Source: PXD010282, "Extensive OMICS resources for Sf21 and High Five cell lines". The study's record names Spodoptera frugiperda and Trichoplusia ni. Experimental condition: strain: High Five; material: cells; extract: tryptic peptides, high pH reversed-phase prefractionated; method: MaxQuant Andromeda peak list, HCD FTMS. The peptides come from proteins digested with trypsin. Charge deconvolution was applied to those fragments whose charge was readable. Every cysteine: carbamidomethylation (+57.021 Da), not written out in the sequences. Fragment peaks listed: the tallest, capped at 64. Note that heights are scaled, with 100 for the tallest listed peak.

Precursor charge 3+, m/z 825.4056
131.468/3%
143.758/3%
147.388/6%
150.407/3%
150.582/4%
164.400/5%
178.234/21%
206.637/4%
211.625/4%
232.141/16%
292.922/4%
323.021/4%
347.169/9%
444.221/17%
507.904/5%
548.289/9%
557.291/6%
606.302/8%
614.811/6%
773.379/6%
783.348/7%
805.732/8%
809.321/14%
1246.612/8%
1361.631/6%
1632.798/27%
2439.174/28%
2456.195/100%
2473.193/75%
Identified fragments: 232.141 (y2+); 347.169 (y3+); 444.221 (b4+); 548.289 (y9-H2O++); 557.291 (y9++); 606.302 (y10-NH3++); 614.811 (y10++); 1246.612 (b12+); 1361.631 (b13+); 1632.798 (y14-H2O+)
Assignment: SAERPPADPLPDDLPRDERN(+0.98)GR, 0.60
Observed mass: 2473.195 Da